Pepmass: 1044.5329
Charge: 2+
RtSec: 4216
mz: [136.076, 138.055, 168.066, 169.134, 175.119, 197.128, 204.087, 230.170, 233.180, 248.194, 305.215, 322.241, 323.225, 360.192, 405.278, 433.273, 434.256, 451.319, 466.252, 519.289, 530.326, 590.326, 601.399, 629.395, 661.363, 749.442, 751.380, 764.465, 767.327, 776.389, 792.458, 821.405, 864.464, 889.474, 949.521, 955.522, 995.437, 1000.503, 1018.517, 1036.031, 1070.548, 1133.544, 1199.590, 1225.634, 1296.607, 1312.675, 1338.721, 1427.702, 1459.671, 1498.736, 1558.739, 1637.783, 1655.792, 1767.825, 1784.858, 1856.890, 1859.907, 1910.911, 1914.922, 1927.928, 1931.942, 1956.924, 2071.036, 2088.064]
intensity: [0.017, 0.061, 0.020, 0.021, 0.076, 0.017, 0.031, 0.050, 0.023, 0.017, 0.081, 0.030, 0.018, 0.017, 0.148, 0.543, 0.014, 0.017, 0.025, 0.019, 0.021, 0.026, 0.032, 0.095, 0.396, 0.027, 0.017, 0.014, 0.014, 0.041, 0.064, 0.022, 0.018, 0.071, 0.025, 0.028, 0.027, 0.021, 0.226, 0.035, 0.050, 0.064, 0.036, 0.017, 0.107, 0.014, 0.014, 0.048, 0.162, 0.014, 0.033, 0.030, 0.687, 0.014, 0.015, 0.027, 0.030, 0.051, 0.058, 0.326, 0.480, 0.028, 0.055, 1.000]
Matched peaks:
y1	175.119
y5	519.289
y6	590.326
y7	661.363
y8	776.389
y9	889.474
y10	1018.517
y11	1133.544
y12	1296.607
y13	1459.671
y14	1558.739
y15	1655.792
b1	433.273
b2	530.326
b3	629.395
b4	792.458
b5	955.522
b6	1070.548
b7	1199.590
b8	1312.675
b9	1427.702
b10	1498.736
y10-H2O	1000.503
y15-H2O	1637.783
a1	405.278
a3	601.399
a4	764.465
parent	2088.064
int. PV-CO	169.134
int. PV	197.128
int. PVY	360.192
int. PVYYDE	767.327
immonium Y	136.076
cleaved tag	305.215
Candidate sequences: {"[+304.2071]-QPVYYDELDAASGSLR": "very strong, 99%"}
Monoisotopic mass: 2087.0496 Da
Precursor error: +0.8 ppm
Explained intensity: 73%
Bonds covered: 12 of 15
From protein: Pleckstrin homology domain containing A6 (Plekha6, A0A8I6AI30)
Species: Rattus norvegicus
Order not shown by the fragments: S12-L15

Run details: In terms of species, the sample is from Rattus norvegicus. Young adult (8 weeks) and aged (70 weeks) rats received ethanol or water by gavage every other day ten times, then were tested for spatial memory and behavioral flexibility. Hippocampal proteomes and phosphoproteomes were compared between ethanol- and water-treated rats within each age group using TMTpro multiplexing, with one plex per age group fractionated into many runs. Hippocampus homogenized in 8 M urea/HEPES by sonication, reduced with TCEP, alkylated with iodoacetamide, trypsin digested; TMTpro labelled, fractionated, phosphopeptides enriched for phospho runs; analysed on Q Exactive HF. Experimental condition: material: hippocampus; time: young adult (8 weeks old at start); tmt mix: ethanol gavage and water gavage rats; fraction: 15. The sample was digested using trypsin. Mass spectrometer used: Q Exactive HF.